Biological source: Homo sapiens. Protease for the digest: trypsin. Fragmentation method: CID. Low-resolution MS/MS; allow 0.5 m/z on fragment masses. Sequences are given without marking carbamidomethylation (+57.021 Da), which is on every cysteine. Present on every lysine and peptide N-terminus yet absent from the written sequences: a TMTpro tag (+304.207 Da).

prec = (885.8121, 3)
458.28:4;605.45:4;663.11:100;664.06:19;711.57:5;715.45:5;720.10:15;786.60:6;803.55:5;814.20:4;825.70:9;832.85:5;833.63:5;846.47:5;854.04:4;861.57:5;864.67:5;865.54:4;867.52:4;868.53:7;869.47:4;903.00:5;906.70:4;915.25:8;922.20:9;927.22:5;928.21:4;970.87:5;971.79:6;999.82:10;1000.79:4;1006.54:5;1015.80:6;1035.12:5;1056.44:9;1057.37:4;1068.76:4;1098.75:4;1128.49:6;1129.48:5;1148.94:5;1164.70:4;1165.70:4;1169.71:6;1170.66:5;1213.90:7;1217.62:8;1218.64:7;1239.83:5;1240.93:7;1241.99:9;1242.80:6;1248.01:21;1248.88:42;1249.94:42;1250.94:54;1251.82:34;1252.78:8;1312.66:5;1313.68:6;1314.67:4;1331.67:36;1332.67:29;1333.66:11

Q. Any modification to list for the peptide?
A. No reportable modification.

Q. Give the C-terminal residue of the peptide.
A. The residue is arginine (R).

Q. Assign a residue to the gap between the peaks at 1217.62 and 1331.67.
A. The two peaks differ by 114.05; this matches asparagine (N), residue mass 114.04.

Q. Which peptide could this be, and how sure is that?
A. GVWRPPLVDNPNYQGIWSPR
P(correct): 0.99

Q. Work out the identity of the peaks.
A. b9++ 663.11, y6 715.45, b10++ 720.10, b4 803.55, b12++ 825.70, b15++ 999.82, y8 1006.54, b16++ 1056.44, y10 1217.62, y10 M+1 1218.64, y11 1331.67, y11 M+1 1332.67

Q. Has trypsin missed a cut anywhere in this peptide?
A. It has none.

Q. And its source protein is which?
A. Calmegin (CLGN, O14967), residues 370 to 389.

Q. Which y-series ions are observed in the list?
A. y6, y8, y10 and y11.

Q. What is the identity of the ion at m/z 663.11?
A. m/z 663.11: b9++, the first 9 residues (GVWRPPLVD), charge 2+.